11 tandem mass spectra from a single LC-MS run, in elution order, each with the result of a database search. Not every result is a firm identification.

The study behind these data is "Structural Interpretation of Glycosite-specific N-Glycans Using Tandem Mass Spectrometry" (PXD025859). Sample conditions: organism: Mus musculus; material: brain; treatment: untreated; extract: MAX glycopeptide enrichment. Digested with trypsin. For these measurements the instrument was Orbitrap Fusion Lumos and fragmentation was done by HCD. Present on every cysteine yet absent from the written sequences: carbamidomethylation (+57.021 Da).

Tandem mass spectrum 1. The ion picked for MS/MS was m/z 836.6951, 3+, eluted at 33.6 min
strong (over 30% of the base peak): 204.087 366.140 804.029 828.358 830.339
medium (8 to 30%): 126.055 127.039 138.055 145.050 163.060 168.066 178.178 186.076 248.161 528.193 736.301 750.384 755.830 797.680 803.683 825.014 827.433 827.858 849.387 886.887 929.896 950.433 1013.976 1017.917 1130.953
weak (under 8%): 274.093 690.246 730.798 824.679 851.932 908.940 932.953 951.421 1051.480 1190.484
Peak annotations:
* 248.161 = y2
* 736.301 = y6
* 849.387 = y7
* 830.339 = b15^2+
* 886.887 = b16^2+
* 951.421 = b17^2+
* 1130.953 = b20^2+
Likeliest peptide: NNNSQQENSSRESPSIEDEDTK, tentative, 60%

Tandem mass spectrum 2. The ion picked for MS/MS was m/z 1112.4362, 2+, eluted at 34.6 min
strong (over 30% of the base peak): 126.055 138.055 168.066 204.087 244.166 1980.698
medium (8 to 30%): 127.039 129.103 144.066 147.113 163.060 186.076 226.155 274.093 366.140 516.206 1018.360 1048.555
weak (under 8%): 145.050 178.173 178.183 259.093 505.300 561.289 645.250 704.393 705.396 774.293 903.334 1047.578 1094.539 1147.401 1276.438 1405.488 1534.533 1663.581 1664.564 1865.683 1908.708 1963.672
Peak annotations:
* 147.113 = y1
* 244.166 = y2
* 561.289 = y5
* 516.206 = b4
* 645.250 = b5
* 774.293 = b6
* 903.334 = b7
* 1018.360 = b8
* 1147.401 = b9
* 1276.438 = b10
* 1405.488 = b11
* 1534.533 = b12
* 1663.581 = b13
* 1865.683 = b15
* 1980.698 = b16
* 129.103 = y1-18
* 226.155 = y2-18
* 1963.672 = b16-17
Likeliest peptide: DREDEEEDEEEEETTDPK, confident, 99%
Monoisotopic mass: 2222.8459 Da
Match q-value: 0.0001
Residues whose order the peaks leave open: D1-D4

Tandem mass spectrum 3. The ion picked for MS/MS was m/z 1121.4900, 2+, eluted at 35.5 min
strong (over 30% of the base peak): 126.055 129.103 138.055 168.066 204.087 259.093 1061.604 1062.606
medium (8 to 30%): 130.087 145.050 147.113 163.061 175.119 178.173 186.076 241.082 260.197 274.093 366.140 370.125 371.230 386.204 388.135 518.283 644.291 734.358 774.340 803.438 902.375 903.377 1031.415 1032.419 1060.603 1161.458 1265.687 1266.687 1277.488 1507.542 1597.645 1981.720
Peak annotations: no assignments
Likeliest peptide: unidentified
Part of the spectrum fits: KGAEEEEEEEDDDSEEEIK [z=2] - y1 147.113, y2 260.197, b4 386.204, y4 518.283, b6 644.291, y6 734.358, b8 902.375, b9 1031.415

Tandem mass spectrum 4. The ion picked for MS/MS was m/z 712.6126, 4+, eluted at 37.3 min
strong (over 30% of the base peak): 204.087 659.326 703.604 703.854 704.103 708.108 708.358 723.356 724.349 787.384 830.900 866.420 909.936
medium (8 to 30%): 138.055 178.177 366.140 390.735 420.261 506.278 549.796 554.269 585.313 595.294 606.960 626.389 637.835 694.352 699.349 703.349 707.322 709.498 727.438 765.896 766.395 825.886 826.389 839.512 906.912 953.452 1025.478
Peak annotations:
* 595.294 = y10^2+
* 659.326 = y11^2+
* 723.356 = y12^2+
* 787.384 = y13^2+
* 830.900 = y14^2+
* 554.269 = y14^3+
* 866.420 = y15^2+
* 909.936 = y16^2+
* 606.960 = y16^3+
* 953.452 = y17^2+
* 1025.478 = y19^2+
* 626.389 = b6
* 727.438 = b7
* 637.835 = b14^2+
* 765.896 = b16^2+
* 390.735 = b8-18^2+
* 506.278 = b11-18^2+
* 549.796 = b12-18^2+
* 585.313 = b13-18^2+
* 708.108 = prec-18^4+
* 708.358 = prec-17^4+
* 766.395 = b16^2+ isotope
Likeliest peptide: KVLDGLTAGSSSASQQQQQQQHPPGNR, fairly confident, 90%
Monoisotopic mass: 2846.4019 Da
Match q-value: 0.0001
Residues whose order the peaks leave open: K1-L6, G9-S10, Q18-R27

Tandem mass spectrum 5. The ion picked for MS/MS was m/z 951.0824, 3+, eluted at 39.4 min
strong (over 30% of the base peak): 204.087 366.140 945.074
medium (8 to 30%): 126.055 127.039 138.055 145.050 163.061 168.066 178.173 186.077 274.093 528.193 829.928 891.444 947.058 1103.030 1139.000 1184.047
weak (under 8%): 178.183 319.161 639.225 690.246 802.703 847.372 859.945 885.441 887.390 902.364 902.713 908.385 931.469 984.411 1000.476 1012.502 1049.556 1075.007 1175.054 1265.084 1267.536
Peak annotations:
* 319.161 = y3
* 847.372 = y15^2+
* 1139.000 = y20^2+
* 945.074 = prec-18^3+
Likeliest peptide: ESDDKPEIEDVGSDEEEEEKKDGDK, tentative, 60%

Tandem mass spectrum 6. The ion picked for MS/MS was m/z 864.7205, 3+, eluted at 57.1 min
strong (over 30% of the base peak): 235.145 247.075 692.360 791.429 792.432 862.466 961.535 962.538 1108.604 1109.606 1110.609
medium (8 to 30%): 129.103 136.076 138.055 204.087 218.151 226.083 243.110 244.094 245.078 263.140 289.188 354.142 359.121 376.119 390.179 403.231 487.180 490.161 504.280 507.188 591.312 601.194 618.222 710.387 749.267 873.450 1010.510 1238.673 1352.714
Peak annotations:
* 710.387 = y6
* 873.450 = y7
* 1010.510 = y8
* 263.140 = b2
* 692.360 = y6-18
* 235.145 = a2
* 136.076 = imm Y
Likeliest peptide: YVVSM(+15.99)GSCANGGGYYHYSYSVVR, tentative, 60%

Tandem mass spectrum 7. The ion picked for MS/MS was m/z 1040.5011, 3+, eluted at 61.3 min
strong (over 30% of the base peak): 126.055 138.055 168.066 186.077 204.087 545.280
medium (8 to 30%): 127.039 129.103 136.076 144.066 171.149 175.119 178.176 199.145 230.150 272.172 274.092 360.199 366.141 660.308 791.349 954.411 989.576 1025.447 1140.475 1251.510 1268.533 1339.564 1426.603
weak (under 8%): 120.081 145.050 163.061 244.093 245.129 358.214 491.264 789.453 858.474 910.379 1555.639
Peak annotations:
* 175.119 = y1
* 360.199 = y3
* 545.280 = y5
* 660.308 = y6
* 791.349 = y7
* 954.411 = y8
* 1025.447 = y9
* 1140.475 = y10
* 1268.533 = y11
* 1339.564 = y12
* 1426.603 = y13
* 1555.639 = y14
* 789.453 = b7
* 989.576 = b9
* 1251.510 = y11-17
* 858.474 = b8-18
* 358.214 = PFI internal
* 120.081 = imm F
* 136.076 = imm Y
Likeliest peptide: TTTKPFISITAQSSTESAQDAYMDGQGQR, confident, 99%
Monoisotopic mass: 3118.4513 Da
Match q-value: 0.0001
Residues whose order the peaks leave open: T1-I7, S8-I9, T10-T15, G25-Q26, G27-Q28

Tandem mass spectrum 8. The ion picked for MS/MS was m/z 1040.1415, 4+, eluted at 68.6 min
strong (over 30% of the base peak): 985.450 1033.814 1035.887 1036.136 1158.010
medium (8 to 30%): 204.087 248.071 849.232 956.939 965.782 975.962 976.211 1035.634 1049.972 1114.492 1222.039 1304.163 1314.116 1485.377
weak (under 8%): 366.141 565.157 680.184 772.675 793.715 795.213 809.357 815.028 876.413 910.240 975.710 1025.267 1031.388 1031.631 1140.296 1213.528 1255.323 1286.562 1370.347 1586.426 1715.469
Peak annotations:
* 956.939 = y16^2+
* 985.450 = y17^2+
* 1049.972 = y18^2+
* 1114.492 = y19^2+
* 1158.010 = y20^2+
* 1222.039 = y21^2+
* 815.028 = y21^3+
* 1286.562 = y22^2+
* 1304.163 = y34^3+
* 248.071 = b2
* 565.157 = b5
* 680.184 = b6
* 795.213 = b7
* 910.240 = b8
* 1025.267 = b9
* 1140.296 = b10
* 1255.323 = b11
* 1370.347 = b12
* 1485.377 = b13
* 1586.426 = b14
* 1715.469 = b15
* 1213.528 = y21-17^2+
* 1035.634 = prec-18^4+
* 1035.887 = prec-17^4+
* 1036.136 = prec-17^4+ isotope
Likeliest peptide: SCSDDDDDDDDDDTEQSEEGPEWLHFASCGEDHTVK, fairly confident, 90%
Monoisotopic mass: 4156.5090 Da
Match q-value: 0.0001
Residues whose order the peaks leave open: S1-C2, S3-D5, P21-K36

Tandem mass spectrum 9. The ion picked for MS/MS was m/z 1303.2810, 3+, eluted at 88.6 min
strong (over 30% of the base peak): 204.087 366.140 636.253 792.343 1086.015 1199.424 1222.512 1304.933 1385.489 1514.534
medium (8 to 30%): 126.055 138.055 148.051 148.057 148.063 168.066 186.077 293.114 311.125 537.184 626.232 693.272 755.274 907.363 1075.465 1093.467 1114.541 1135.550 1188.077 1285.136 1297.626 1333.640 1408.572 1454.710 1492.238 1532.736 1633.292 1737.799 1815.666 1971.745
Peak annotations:
* 1086.015 = y19^2+
* 1135.550 = y20^2+
* 1492.238 = y27^2+
* 1737.799 = b17
* 907.363 = b9-18
Likeliest peptide: TMM(+15.99)ACGGSIQTSVNALVPDVLGHCQVFEETQIGGER, doubtful, 35%; TM(+15.99)MACGGSIQTSVNALVPDVLGHCQVFEETQIGGER, doubtful, 25%
These differ only in where the modification sits.

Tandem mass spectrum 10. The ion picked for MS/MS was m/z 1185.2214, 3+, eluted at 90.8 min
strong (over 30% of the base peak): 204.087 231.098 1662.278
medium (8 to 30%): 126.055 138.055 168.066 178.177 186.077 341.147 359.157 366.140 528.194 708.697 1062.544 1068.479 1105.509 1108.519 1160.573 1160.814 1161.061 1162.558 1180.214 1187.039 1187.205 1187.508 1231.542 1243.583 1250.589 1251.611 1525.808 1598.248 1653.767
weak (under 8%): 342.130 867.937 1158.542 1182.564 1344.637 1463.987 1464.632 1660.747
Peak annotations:
* 1062.544 = y21^2+
* 1598.248 = y31^2+
* 1662.278 = y32^2+
* 1108.519 = y32^3+
* 231.098 = b2
* 359.157 = b3
* 1653.767 = y32-17^2+
* 341.147 = b3-18
* 342.130 = b3-17
Likeliest peptide: ETQAQACPQEGTEAHGARLGPSIEDKGSGDPFGR, tentative, 60%

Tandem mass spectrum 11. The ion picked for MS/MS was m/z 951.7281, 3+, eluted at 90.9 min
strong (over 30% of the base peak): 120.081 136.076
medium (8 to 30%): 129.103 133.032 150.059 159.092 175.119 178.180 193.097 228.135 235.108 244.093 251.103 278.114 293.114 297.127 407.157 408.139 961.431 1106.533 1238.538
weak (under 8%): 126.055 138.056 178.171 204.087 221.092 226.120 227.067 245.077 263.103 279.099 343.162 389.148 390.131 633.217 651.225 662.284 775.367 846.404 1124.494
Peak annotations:
* 150.059 = y1
* 297.127 = y2
* 662.284 = b6
* 775.367 = b7
* 846.404 = b8
* 961.431 = b9
* 1124.494 = b10
* 1238.538 = b12
* 193.097 = YG-28 internal
* 221.092 = YG internal
* 227.067 = ED-18 internal
* 228.135 = VQ internal
* 235.108 = DF-28 internal
* 244.093 = QD internal
* 245.077 = ED internal
* 251.103 = DY-28 internal
* 263.103 = DF internal
* 278.114 = YGG internal
* 279.099 = DY internal
* 293.114 = YE internal
* 343.162 = VQD internal
* 390.131 = DYE-18 internal
* 407.157 = QDY internal
* 408.139 = DYE internal
* 120.081 = imm F
* 136.076 = imm Y
Likeliest peptide: ATMKDDLADYGGYEGGYVQDYEDFM, fairly confident, 90%
Monoisotopic mass: 2852.1469 Da
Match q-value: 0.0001
Residues whose order the peaks leave open: A1-D6, Y13-D23